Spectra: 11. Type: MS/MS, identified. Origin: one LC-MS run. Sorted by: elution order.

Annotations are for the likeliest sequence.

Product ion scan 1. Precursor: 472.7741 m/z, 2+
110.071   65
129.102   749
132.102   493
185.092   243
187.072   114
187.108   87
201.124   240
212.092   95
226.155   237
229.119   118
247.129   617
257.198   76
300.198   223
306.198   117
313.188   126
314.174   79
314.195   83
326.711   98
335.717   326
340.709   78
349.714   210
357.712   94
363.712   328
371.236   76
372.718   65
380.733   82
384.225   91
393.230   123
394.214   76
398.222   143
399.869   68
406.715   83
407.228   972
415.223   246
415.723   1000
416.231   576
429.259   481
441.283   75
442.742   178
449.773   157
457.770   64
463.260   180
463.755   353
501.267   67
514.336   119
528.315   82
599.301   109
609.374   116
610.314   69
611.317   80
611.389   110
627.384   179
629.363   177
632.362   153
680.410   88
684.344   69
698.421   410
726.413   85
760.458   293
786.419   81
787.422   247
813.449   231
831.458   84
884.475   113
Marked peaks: y(1) (132.102), y(2) (247.129), y(6) (632.362), y(7) (760.458), y(7)++ (380.733), y(8)++ (429.259), b(2) (185.092), b(3) (313.188), b(4) (441.283), b(5) (528.315), b(6) (627.384), b(6)++ (314.195), b(7) (698.421), b(7)++ (349.714), b(8) (813.449), b(8)++ (407.228), y(2)-H2O (229.119), b(6)-H2O (609.374), b(7)-H2O (680.410), b(7)-H2O++ (340.709), b(8)-H2O++ (398.222), AD internal (187.072), SV internal (187.108), PK internal (226.155), KK internal (257.198), PKKSVA internal (611.389)
Best candidate: SPKKSVADL [0.99]
PTMs: none; Chemical formula: C41H73N11O14; Calculated mass: 943.5338 Da; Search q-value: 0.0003; Neutral mass: 943.534 Da

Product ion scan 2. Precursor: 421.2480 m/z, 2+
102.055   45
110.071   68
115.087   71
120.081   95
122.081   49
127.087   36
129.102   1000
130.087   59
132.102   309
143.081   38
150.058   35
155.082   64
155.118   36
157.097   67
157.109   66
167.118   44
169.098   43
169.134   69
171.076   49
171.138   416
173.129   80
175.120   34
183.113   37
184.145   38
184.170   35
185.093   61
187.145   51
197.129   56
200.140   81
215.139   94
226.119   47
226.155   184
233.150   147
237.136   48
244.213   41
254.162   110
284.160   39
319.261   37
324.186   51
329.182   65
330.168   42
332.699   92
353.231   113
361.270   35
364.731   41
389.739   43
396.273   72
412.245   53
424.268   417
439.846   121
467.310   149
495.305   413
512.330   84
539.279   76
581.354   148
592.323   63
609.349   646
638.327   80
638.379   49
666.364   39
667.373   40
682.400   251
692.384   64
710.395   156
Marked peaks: y(1) (132.102), y(2) (233.150), b(2) (254.162), b(3) (353.231), b(4) (424.268), b(5) (495.305), b(6) (609.349), b(7) (710.395), y(2)-H2O (215.139), y(3)-H2O (329.182), y(3)-NH3 (330.168), y(7)-H2O (667.373), b(2)-NH3 (237.136), b(6)-NH3 (592.323), b(7)-H2O (692.384), a(4) (396.273), a(5) (467.310), a(6) (581.354), a(7) (682.400), prec-H2O++ (412.245)
Best candidate: RPVAANTL [0.99]
PTMs: none; Chemical formula: C36H64N12O11; Calculated mass: 840.4818 Da; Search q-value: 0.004; Neutral mass: 840.481 Da

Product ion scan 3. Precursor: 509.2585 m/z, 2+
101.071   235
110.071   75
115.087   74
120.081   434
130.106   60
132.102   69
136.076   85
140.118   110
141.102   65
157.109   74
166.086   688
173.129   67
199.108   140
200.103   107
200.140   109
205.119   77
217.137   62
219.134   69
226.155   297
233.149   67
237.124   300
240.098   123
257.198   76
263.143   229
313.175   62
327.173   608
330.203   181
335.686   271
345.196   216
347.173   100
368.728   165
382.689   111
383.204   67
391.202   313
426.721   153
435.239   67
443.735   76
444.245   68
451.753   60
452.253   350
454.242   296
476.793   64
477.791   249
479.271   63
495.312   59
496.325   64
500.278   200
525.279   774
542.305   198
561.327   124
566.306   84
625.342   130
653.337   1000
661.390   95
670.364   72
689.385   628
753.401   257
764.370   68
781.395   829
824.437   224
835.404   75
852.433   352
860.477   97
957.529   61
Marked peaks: y(1) (166.086), y(2) (237.124), b(3) (383.204), b(4) (454.242), b(5) (525.279), b(5)++ (263.143), b(6) (653.337), b(6)++ (327.173), b(7) (781.395), b(7)++ (391.202), b(8) (852.433), b(8)++ (426.721), y(3)-H2O (347.173), b(7)-NH3++ (382.689), b(8)-NH3 (835.404), a(6) (625.342), a(7) (753.401), a(8) (824.437), AQ internal (200.103), imm. Q (101.071), imm. F (120.081)
Best candidate: RPEAAQQAF [0.99]
PTMs: none; Chemical formula: C44H68N14O14; Calculated mass: 1016.5039 Da; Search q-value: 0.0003; Neutral mass: 1016.502 Da

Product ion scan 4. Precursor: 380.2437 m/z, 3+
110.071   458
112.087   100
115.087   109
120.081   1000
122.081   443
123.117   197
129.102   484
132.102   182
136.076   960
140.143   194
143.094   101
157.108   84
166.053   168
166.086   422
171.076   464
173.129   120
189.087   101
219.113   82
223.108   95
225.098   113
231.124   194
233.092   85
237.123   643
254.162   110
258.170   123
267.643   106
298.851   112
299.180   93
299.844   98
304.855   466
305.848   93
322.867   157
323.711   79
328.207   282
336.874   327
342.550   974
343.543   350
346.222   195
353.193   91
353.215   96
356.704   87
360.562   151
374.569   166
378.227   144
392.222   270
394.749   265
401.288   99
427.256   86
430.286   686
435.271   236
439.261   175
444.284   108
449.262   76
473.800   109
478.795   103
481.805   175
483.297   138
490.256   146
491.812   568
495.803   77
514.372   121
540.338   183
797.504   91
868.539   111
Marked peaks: y(1) (132.102), y(3) (401.288), y(4) (514.372), y(9)++ (491.812), y(9)+++ (328.207), b(2) (254.162), y(7)-NH3 (797.504), y(8)-NH3 (868.539), y(9)-NH3++ (483.297), b(8)-NH3++ (439.261), b(9)-NH3++ (495.803), prec-NH3+++ (374.569), imm. R-NH3 (112.087)
Best candidate: RPAGSRLRLL [0.90]
PTMs: none; Chemical formula: C49H91N19O12; Calculated mass: 1137.7095 Da; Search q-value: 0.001; Neutral mass: 1137.709 Da

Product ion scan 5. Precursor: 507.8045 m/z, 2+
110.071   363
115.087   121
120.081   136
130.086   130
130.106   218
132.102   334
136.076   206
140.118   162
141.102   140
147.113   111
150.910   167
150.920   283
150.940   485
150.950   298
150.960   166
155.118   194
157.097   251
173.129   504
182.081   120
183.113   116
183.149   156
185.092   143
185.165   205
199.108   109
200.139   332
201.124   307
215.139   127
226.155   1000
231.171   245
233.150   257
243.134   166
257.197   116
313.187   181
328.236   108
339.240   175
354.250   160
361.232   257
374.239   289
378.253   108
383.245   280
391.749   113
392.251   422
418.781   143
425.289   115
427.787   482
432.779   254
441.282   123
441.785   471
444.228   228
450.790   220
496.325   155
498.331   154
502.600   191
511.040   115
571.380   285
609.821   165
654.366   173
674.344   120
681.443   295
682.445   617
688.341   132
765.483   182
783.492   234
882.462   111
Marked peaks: y(1) (132.102), y(2) (233.150), y(5) (571.380), b(2) (185.092), b(3) (313.187), b(4) (444.228), b(6) (654.366), y(2)-H2O (215.139), a(2) (157.097)
Best candidate: SPKMPLKTL [0.90]
PTMs: none; Chemical formula: C46H83N11O12S; Calculated mass: 1013.5943 Da; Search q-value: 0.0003; Neutral mass: 1013.594 Da

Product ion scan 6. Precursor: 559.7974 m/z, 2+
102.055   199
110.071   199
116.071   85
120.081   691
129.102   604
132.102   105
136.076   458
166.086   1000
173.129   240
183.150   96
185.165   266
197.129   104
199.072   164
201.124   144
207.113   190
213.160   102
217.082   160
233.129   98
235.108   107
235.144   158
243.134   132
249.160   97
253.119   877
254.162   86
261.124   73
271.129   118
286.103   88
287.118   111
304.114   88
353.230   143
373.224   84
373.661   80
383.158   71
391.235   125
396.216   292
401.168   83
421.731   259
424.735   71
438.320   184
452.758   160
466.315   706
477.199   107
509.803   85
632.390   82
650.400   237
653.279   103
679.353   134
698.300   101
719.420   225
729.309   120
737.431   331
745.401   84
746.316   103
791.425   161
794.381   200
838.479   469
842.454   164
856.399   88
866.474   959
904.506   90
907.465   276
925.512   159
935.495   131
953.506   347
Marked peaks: y(1) (166.086), y(2) (253.119), y(6) (653.279), b(2) (254.162), b(3) (353.230), b(4) (466.315), b(6) (650.400), b(7) (737.431), b(8) (866.474), b(9) (953.506), y(2)-H2O (235.108), b(6)-H2O (632.390), b(7)-H2O (719.420), b(8)-H2O++ (424.735), b(9)-H2O (935.495), a(4) (438.320), a(8) (838.479), a(9) (925.512), VL-CO internal (185.165), PV internal (197.129), SE-H2O internal (199.072), VL internal (213.160), SE internal (217.082), SSE-H2O internal (286.103), SSE internal (304.114), PSSE internal (401.168), imm. E (102.055), imm. F (120.081)
Best candidate: RPVLPSSESF [0.99]
PTMs: none; Chemical formula: C50H79N13O16; Calculated mass: 1117.5768 Da; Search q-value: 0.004; Neutral mass: 1117.580 Da

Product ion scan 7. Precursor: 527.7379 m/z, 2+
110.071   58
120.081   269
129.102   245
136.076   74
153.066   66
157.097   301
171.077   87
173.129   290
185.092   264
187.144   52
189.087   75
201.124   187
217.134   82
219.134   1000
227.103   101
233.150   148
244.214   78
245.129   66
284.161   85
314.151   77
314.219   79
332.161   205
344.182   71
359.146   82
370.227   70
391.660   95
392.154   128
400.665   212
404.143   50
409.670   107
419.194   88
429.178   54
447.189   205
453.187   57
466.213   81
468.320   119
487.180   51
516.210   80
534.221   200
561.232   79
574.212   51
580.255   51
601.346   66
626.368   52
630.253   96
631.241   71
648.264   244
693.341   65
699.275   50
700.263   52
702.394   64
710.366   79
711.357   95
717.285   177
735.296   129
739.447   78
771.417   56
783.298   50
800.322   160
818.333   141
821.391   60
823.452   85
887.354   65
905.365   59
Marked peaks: y(2) (219.134), b(2) (185.092), b(3) (332.161), b(4) (419.194), b(5) (534.221), b(6) (648.264), b(7) (735.296), y(2)-H2O (201.124), b(3)-H2O (314.151), b(5)-H2O (516.210), b(6)-H2O (630.253), b(6)-NH3 (631.241), b(7)-H2O (717.285), b(8)-H2O (818.333), b(9)-H2O (905.365), a(2) (157.097), ST-H2O internal (171.077), ST internal (189.087), PF-CO internal (217.134), PF internal (245.129), SDNS internal (404.143), PFSD internal (447.189), PFSDN internal (561.232), imm. F (120.081)
Best candidate: SPFSDNSTSL [0.98]
PTMs: none; Chemical formula: C44H67N11O19; Calculated mass: 1053.4615 Da; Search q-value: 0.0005; Neutral mass: 1053.461 Da

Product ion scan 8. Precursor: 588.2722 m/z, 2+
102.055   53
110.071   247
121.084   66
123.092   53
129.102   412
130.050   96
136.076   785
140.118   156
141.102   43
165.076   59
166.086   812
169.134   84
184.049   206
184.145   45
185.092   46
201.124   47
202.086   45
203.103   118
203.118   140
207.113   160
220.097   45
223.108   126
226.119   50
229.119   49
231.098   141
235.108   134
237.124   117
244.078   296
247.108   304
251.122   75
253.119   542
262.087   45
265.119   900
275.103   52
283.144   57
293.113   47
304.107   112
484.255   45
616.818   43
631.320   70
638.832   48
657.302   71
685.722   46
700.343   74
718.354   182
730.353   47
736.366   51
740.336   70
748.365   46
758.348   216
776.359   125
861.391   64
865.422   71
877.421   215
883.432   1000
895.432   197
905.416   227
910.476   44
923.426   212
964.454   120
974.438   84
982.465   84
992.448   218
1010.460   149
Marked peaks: y(1) (166.086), y(2) (253.119), y(7) (883.432), b(2) (293.113), b(6) (776.359), b(7) (923.426), b(8) (1010.460), y(2)-H2O (235.108), y(7)-H2O (865.422), b(2)-H2O (275.103), b(5)-H2O (657.302), b(6)-H2O (758.348), b(7)-H2O (905.416), b(8)-H2O (992.448), a(1) (102.055), a(2) (265.119), a(6) (748.365), a(7) (895.432), a(8) (982.465), ET-CO internal (203.103), ET internal (231.098), PRET internal (484.255), PRETF internal (631.320), PRETFS internal (718.354), imm. Y (136.076)
Best candidate: EYPRETFSF [0.99]
PTMs: none; Chemical formula: C55H74N12O17; Calculated mass: 1174.5295 Da; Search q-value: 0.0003; Neutral mass: 1174.530 Da

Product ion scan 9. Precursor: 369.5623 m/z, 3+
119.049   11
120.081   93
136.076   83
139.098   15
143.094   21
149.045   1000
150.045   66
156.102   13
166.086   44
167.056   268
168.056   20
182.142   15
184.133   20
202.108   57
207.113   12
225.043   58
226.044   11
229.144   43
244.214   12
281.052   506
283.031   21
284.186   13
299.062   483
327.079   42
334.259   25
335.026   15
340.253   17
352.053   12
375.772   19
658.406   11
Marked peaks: y(1) (166.086), b(5) (658.406), imm. F (120.081), imm. Y (136.076)
Best candidate: YPRLKVLAF [0.90]
PTMs: none; Chemical formula: C55H87N13O11; Calculated mass: 1105.6648 Da; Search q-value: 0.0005; Neutral mass: 1105.665 Da

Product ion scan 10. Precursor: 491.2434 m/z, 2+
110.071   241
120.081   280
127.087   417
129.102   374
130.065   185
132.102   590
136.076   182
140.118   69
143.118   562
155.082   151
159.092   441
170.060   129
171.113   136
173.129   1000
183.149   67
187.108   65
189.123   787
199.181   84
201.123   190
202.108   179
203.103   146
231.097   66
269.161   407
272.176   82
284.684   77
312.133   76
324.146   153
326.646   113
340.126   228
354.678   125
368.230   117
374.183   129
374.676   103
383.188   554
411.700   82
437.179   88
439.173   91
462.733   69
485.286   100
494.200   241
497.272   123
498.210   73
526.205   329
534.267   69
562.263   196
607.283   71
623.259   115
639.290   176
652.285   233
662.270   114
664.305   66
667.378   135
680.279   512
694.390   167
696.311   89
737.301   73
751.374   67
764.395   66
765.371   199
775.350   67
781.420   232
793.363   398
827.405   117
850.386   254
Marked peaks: y(1) (132.102), y(2) (189.123), y(7) (827.405), y(8)++ (462.733), b(2) (155.082), b(5) (494.200), b(6) (680.279), b(7) (793.363), b(8) (850.386), y(2)-H2O (171.113), b(6)-H2O (662.270), b(7)-H2O (775.350), a(2) (127.087), a(6) (652.285), a(7) (765.371), SDH internal (340.126), PSDH internal (437.179), DHW internal (439.173), SDHW internal (526.205), PSDHW internal (623.259), imm. H (110.071), imm. W (159.092)
Best candidate: GPSDHWIGL [0.99]
PTMs: none; Chemical formula: C45H64N12O13; Calculated mass: 980.4716 Da; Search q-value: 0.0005; Neutral mass: 980.472 Da

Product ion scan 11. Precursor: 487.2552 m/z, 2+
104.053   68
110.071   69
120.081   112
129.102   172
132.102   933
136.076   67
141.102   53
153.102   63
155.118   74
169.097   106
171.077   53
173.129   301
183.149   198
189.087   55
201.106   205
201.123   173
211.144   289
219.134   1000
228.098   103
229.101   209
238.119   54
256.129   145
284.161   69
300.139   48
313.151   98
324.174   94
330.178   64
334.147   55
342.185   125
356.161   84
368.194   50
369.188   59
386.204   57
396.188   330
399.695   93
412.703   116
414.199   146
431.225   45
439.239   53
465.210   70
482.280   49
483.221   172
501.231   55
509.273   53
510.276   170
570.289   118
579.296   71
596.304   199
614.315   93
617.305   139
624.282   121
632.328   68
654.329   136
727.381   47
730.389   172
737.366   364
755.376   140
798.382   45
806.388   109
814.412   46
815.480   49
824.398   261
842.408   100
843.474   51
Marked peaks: y(1) (132.102), y(2) (219.134), y(7) (632.328), b(2) (211.144), b(3) (342.185), b(4) (439.239), b(5) (510.276), b(7) (654.329), b(8) (755.376), b(9) (842.408), y(2)-H2O (201.123), y(7)-H2O (614.315), b(3)-H2O (324.174), b(6)-H2O (579.296), b(8)-H2O (737.366), b(9)-H2O (824.398), a(2) (183.149), a(5) (482.280), a(8) (727.381), a(9) (814.412), PA-CO internal (141.102), PA internal (169.097), TS-H2O internal (171.077), TS internal (189.087), PM-CO internal (201.106), PM internal (229.101), PAS-H2O internal (238.119), PAS internal (256.129), MPA internal (300.139), PASG internal (313.151), PASGT internal (414.199), PASGTS internal (501.231), imm. M (104.053)
Best candidate: LPMPASGTSL [0.98]
PTMs: none; Chemical formula: C42H72N10O14S; Calculated mass: 972.4950 Da; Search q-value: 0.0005; Neutral mass: 972.496 Da

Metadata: Taxon: Homo sapiens. The sample: clinical group: metastatic ovarian cancer; extract: HLA class I immunopeptidome. Digestion: none; peptides measured without protease treatment. MS2 spectra: HCD, acquired on Orbitrap Eclipse.